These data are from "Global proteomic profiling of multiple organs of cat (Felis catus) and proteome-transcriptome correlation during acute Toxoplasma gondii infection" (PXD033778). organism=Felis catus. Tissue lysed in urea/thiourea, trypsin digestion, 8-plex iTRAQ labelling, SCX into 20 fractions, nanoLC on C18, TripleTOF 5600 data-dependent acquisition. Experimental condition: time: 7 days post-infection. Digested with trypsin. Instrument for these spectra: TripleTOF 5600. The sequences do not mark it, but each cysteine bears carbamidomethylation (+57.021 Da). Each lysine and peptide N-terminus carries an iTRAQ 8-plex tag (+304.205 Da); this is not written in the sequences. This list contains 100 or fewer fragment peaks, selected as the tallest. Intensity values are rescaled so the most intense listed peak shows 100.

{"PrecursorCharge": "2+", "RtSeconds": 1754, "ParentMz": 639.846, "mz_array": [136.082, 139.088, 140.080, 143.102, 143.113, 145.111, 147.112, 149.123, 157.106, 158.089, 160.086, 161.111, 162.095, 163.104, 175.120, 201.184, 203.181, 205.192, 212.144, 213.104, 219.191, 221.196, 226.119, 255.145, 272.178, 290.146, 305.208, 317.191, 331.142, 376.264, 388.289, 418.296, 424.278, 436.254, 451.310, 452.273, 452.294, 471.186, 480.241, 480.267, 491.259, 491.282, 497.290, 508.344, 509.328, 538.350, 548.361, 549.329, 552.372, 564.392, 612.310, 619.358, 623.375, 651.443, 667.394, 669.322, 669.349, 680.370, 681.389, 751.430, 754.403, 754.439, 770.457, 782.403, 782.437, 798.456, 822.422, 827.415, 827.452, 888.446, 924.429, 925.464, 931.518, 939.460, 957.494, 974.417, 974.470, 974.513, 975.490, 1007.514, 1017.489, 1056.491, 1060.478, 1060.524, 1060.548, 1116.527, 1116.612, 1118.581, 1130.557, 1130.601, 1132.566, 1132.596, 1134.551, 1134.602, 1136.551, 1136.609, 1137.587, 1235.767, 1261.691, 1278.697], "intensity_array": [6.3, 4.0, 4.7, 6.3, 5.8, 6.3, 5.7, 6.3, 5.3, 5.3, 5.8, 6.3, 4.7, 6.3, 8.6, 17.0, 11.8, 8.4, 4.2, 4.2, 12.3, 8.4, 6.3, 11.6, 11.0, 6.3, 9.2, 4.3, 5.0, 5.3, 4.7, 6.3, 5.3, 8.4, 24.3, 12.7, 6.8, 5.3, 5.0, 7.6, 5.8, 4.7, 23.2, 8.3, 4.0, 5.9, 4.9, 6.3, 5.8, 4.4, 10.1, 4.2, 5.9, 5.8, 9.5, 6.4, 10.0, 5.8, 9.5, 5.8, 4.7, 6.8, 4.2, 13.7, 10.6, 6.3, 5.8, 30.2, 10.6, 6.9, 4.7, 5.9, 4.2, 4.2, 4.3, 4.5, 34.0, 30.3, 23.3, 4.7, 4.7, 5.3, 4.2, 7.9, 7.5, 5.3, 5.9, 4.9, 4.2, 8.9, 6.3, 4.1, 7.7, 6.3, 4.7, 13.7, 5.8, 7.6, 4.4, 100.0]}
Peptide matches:
1. FCGLPQPR [very high, 98%]
Modified residues: only the fixed ones | Elemental formula: C50[13C]7H91N16[15N]O14S | Intensity explained: 17% | Backbone bonds with an ion: 6 of 7 | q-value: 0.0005 | Neutral mass: 1277.677 Da | Residues the ladder does not order: P5-Q6
Fragment matches: 157.11 (y1-H2O) | 158.09 (y1-NH3) | 175.12 (y1) | 255.15 (y2-NH3) | 424.28 (a1) | 452.27 (b1) | 497.29 (y4) | 612.31 (b2) | 667.39 (y6) | 669.32 (b3) | 782.40 (b4) | 827.42 (y7) | 1007.51 (b6)